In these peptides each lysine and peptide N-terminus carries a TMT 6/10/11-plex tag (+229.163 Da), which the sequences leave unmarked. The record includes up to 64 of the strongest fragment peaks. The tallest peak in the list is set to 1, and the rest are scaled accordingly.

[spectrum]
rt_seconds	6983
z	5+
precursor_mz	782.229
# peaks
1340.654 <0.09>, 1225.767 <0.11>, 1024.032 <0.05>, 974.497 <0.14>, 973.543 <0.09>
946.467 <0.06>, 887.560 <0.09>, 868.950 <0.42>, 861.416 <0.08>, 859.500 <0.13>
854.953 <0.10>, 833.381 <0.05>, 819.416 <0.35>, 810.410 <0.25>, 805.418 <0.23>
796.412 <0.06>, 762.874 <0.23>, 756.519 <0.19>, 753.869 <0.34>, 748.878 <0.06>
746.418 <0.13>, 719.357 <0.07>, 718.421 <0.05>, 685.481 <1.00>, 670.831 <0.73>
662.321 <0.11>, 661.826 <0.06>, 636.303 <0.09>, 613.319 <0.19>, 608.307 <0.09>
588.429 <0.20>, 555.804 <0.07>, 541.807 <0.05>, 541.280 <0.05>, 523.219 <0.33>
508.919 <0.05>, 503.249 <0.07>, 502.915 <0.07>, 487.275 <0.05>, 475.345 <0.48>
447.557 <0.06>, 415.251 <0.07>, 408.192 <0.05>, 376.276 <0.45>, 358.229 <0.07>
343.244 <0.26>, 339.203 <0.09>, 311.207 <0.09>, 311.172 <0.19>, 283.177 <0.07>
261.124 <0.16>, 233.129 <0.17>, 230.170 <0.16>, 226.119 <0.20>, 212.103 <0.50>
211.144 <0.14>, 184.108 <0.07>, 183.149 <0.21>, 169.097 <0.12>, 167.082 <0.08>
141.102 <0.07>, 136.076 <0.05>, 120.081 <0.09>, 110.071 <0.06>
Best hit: QGPPHINHDDPSLVPNVPYFDLPAGLMAPLVK
Posterior probability: 99%
Calculated monoisotopic mass: 3906.0908 Da | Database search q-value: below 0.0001 | Organism: Homo sapiens | Residues whose order the peaks leave open: P3-H5, P15-N16, P18-L26
Fragment assignments: y1+ +K 376.276, y2+ +V 475.345, y3+ +L 588.429, y4+ +P 685.481, y4++ 343.244, y5+ +A 756.519, y6+ +M 887.560, b1+ +Q 358.229, b2+ +G 415.251, b5+ +PPH 746.418, b6+ +I 859.500, b7+ +N 973.543, b7++ 487.275, b8++ +H 555.804, b9++ +D 613.319, b10+ +D 1340.654, b10++ 670.831, b10+++ 447.557, b11++ +P 719.357, b12++ +S 762.874, b12+++ 508.919, b13++ +L 819.416, b14++ +V 868.950, b16++ +PN 974.497, b17++ +V 1024.032, b10-H2O++ 661.826, b10-NH3++ 662.321, b12-H2O++ 753.869, b13-H2O++ 810.410, a5+ 718.421, int PA-CO 141.102, int PA 169.097, int LP-CO 183.149, int PN-CO 184.108, int LP 211.144, int PN 212.103, int PAG 226.119, int PY-CO 233.129, int PY 261.124, int VPN 311.172, int LPAG 339.203, int PYF 408.192, int PYFD 523.219, int PAGLMA 541.280, int PYFDL 636.303, imm. H 110.071, imm. F 120.081, imm. Y 136.076, tag ion 230.170

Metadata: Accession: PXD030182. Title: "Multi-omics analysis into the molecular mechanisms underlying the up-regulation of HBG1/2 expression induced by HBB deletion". The biological material was derived from Homo sapiens. Conditions of this sample: strain: HUDEP2; material: cells; mixed conditions: wild type and HBB knockout. The protein sample was treated with trypsin for digestion. Mass spectrometer: LTQ Orbitrap. Fragmentation method: HCD.